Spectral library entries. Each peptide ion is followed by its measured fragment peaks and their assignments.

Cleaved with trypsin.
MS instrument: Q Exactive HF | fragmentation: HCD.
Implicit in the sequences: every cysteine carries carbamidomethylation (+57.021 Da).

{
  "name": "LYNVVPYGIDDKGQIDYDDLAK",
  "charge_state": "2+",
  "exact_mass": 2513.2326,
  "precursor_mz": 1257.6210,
  "peak_list": [[129.102, 8.6, "y1-H2O"], [130.086, 4.4, "y1-NH3"], [136.075, 16.8, "Imm-Y"], [147.112, 7.9, "y1"], [169.096, 4.8], [186.123, 26.4, "int KG"], [213.159, 5.2], [214.118, 23.5, "int NV"], [218.149, 10.7, "y2"], [233.127, 5.7, "int PY-CO"], [249.159, 19.2, "a2"], [261.123, 4.4, "int PY"], [277.153, 27.2, "b2"], [278.112, 20.2, "int YN"], [313.185, 17.5, "int NVV"], [318.143, 8.3, "int PYG"], [327.201, 3.9], [331.199, 3.2], [331.232, 8.1, "y3"], [363.201, 2.8, "a3"], [376.222, 3.3], [377.180, 21.7, "int YNV"], [391.196, 100.0, "b3"], [394.123, 2.9, "int DYD"], [403.231, 4.4], [405.174, 5.8], [409.243, 3.2], [426.269, 8.3], [431.226, 7.5, "int PYGI"], [445.242, 13.1], [446.257, 9.4, "y4"], [462.268, 42.6, "a4"], [476.247, 7.9, "int YNVV"], [490.264, 58.9, "b4"], [544.311, 9.3], [546.253, 5.5, "int PYGID"], [561.350, 5.8], [572.303, 5.7, "b5-NH3"], [589.331, 10.9, "b5"], [661.280, 5.2, "int PYGIDD"], [724.346, 11.4, "y6"], [789.376, 6.4], [798.340, 3.4], [833.391, 3.0, "y15++"], [839.373, 8.7, "y7"], [952.458, 4.2, "y8"], [963.455, 31.8, "y17++"], [974.448, 5.3], [1012.984, 6.2, "y18++"], [1087.532, 5.3], [1137.535, 12.0, "y10"], [1202.559, 8.4], [1265.625, 10.1, "y11"], [1380.661, 7.2, "y12"], [1480.655, 5.3], [1495.693, 5.2, "y13"], [1595.666, 5.4], [1665.803, 4.3], [1666.775, 2.7], [1708.738, 3.7], [1779.800, 3.6], [1907.880, 3.4, "y17-H2O"], [1908.885, 4.4, "y17-NH3"], [1925.904, 27.0, "y17"]]
}
Confidence: firm, 99%

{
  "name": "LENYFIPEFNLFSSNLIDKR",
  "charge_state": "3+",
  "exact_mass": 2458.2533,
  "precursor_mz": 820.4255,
  "peak_list": [[101.071, 22.9], [102.055, 16.9, "Imm-E"], [110.071, 16.4], [120.081, 100.0, "Imm-F"], [129.102, 25.6], [130.065, 9.7], [130.086, 10.4], [136.076, 51.4, "Imm-Y"], [143.118, 16.0], [147.113, 19.1], [159.076, 8.6], [159.092, 15.0], [169.133, 9.0], [171.113, 14.0], [175.119, 42.2, "y1"], [183.113, 10.6], [183.149, 9.0], [197.129, 13.7], [199.108, 18.1], [201.123, 20.1], [203.118, 11.7], [204.135, 11.2], [211.144, 8.8], [215.139, 40.7, "a2"], [227.102, 37.0], [227.138, 9.5], [228.134, 11.4], [229.118, 26.4], [233.165, 15.3], [242.148, 10.3], [243.133, 32.6, "b2"], [244.092, 18.0], [250.119, 27.9], [261.159, 10.4], [262.118, 13.5], [278.113, 23.0], [283.143, 9.6], [303.214, 50.4, "y2"], [311.140, 11.0], [344.146, 26.3], [357.177, 27.7, "b3"], [374.171, 10.0, "int PEF"], [379.198, 10.0], [397.205, 9.1], [425.182, 26.3, "int NYF"], [488.215, 13.0, "int PEFN"], [601.296, 11.1, "int PEFNL"], [717.410, 11.4], [816.475, 11.0], [840.440, 52.0, "y14++"], [845.479, 9.1, "y7"], [887.519, 12.7], [896.980, 9.0, "y15++"], [897.485, 12.8, "y15++ iso1"], [932.519, 25.5, "y8"], [1079.585, 28.5, "y9"], [1094.564, 11.9], [1095.528, 13.7], [1161.582, 9.2], [1185.667, 34.8], [1192.650, 8.6, "y10"], [1313.723, 13.1], [1679.885, 14.1, "y14"], [1680.867, 11.7]]
}
Confidence: firm, 99%

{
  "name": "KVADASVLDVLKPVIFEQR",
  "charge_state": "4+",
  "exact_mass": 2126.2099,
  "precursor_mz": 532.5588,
  "peak_list": [[102.055, 3.0, "Imm-E"], [120.080, 28.7, "Imm-F"], [129.102, 100.0], [136.075, 2.8], [143.118, 3.0, "int VA-CO"], [147.112, 3.1], [153.101, 2.6], [158.091, 2.9, "y1-NH3"], [169.133, 10.1, "int PV-CO"], [171.112, 3.5, "int VA"], [175.118, 14.0, "y1"], [183.112, 2.6], [183.148, 5.2], [185.164, 7.3], [187.107, 13.2, "int SV"], [193.096, 4.1], [197.128, 10.7, "int PV"], [200.175, 2.8, "a2"], [201.122, 6.1, "int LD-CO"], [215.102, 16.3, "int DV"], [229.117, 10.9, "int LD"], [242.185, 18.2, "int LK"], [258.108, 2.6, "int EQ"], [263.137, 4.2], [286.147, 4.6, "y2-NH3"], [290.146, 3.8, "y4++"], [303.176, 25.0, "y2"], [306.181, 3.2], [310.211, 4.1, "int PVI"], [325.222, 5.9, "int KPV"], [327.130, 2.7], [328.185, 18.9, "int VLD"], [345.139, 3.4, "int ADAS"], [355.158, 2.8], [368.229, 2.8], [409.208, 3.2], [414.238, 3.1, "b4"], [426.195, 3.3], [432.218, 13.8, "y3"], [438.309, 3.1, "int VLKP"], [444.208, 3.0], [444.750, 5.6, "y7++"], [485.263, 5.0], [498.338, 9.3], [508.795, 6.8, "y8++"], [544.314, 3.0], [554.290, 12.7, "b6-H2O"], [572.301, 18.4, "b6"], [579.286, 28.2, "y4"], [643.373, 5.8, "a7"], [653.358, 5.7, "b7-H2O"], [671.369, 23.7, "b7"], [692.370, 8.2, "y5"], [728.927, 5.4, "y12++"], [729.429, 6.0, "y12++ iso1"], [765.489, 2.7], [791.439, 3.7, "y6"], [871.465, 2.9, "y7-NH3"], [888.490, 84.4, "y7"], [899.481, 6.2, "b9"], [998.551, 3.0, "b10"], [1016.589, 8.5, "y8"], [1111.632, 4.3, "b11"], [1129.664, 4.1, "y9"]]
}
Confidence: firm, 99%

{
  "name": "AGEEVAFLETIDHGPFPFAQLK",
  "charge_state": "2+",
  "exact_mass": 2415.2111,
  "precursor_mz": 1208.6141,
  "peak_list": [[101.071, 20.9, "a2"], [102.055, 19.4, "Imm-E"], [120.081, 20.4, "Imm-F"], [129.066, 28.3, "b2"], [129.102, 47.6, "y1-H2O"], [130.086, 17.9, "y1-NH3"], [136.075, 17.5], [147.112, 28.6, "y1"], [175.118, 13.8], [187.071, 34.9, "int GE"], [200.103, 17.0, "int AQ"], [219.112, 19.8, "int AF"], [241.081, 16.9, "int EE-H2O"], [242.150, 13.7, "int QL"], [245.128, 19.5, "int PF"], [258.108, 69.6, "b3"], [259.091, 33.5, "int EE"], [260.196, 37.9, "y2"], [261.157, 14.8, "int FL"], [300.154, 13.9, "int EVA"], [316.113, 37.0, "int GEE"], [358.160, 19.1, "int EEV"], [359.157, 15.5, "a4"], [369.139, 25.7, "b4-H2O"], [370.244, 20.7, "y3-H2O"], [371.227, 23.2, "y3-NH3"], [387.150, 96.2, "b4"], [388.254, 15.5, "y3"], [429.206, 15.4], [441.197, 22.2], [444.222, 22.8, "int PFAQ"], [458.225, 21.6, "a5"], [459.288, 35.9, "y4"], [468.204, 13.9, "b5-H2O"], [486.217, 45.9, "b5"], [529.263, 16.0, "a6"], [557.250, 45.1, "b6"], [703.412, 100.0, "y6"], [704.318, 28.8, "b7"], [704.429, 31.3], [817.404, 18.9, "b8"], [930.482, 23.4, "y16++"], [947.516, 25.4], [966.000, 14.6, "y17++"], [966.491, 26.5], [1004.557, 92.5, "y9"], [1029.483, 15.4, "b10-H2O"], [1141.613, 69.8, "y10"], [1143.589, 21.9], [1256.637, 51.9, "y11"], [1369.701, 24.3, "y12"], [1412.666, 16.3, "b13"], [1453.723, 17.2, "y13-NH3"], [1470.777, 53.7, "y13"], [1472.730, 17.2], [1599.813, 37.5, "y14"], [1600.812, 47.2, "y14 iso1"], [1601.782, 18.0], [1712.884, 41.1, "y15"], [1713.867, 60.7], [1714.815, 33.6], [1859.934, 30.2, "y16"], [1930.988, 14.2, "y17"], [1931.953, 20.5]]
}
Confidence: firm, 99%